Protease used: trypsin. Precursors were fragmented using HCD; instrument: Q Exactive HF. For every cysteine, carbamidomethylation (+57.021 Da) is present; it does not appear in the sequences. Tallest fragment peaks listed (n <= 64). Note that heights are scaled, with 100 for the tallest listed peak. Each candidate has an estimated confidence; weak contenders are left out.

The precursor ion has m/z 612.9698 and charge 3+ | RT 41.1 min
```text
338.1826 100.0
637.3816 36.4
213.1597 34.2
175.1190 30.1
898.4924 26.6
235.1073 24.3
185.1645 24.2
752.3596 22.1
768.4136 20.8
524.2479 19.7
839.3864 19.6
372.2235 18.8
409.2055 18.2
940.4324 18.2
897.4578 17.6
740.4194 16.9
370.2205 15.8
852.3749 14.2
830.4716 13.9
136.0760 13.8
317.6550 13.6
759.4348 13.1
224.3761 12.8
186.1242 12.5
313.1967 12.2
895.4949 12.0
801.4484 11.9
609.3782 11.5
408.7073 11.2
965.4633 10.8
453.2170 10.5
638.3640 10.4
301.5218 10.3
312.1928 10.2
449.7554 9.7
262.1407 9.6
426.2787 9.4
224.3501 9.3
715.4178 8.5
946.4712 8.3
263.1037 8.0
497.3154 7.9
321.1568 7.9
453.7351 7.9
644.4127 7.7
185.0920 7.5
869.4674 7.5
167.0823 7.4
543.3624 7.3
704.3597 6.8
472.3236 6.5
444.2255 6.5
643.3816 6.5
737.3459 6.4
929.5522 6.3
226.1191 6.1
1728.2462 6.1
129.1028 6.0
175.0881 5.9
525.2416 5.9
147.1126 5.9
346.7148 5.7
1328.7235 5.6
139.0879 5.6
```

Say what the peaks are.
175.1190 y1 +R, 338.1826 y2 +Y, 453.2170 y3 +D, 524.2479 y4 +A, 752.3596 y6 +DL, 839.3864 y7 +S, 940.4324 y8 +T, 370.2205 b3 +NVR, 637.3816 b6 +PGL, 768.4136 b7 +M, 897.4578 b8 +E, 321.1568 y2-NH3, 186.1242 a2, 740.4194 a7, 869.4674 a8, 136.0760 Imm-Y

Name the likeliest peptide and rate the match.
NVRPGLMETSDLADYR 99%
Further peaks fit a co-eluting peptide: DRHPQVTAVADTAALIR [z=3] - 472.3236 y4, 543.3624 y5, 644.4127 y6, 759.4348 y7, 830.4716 y8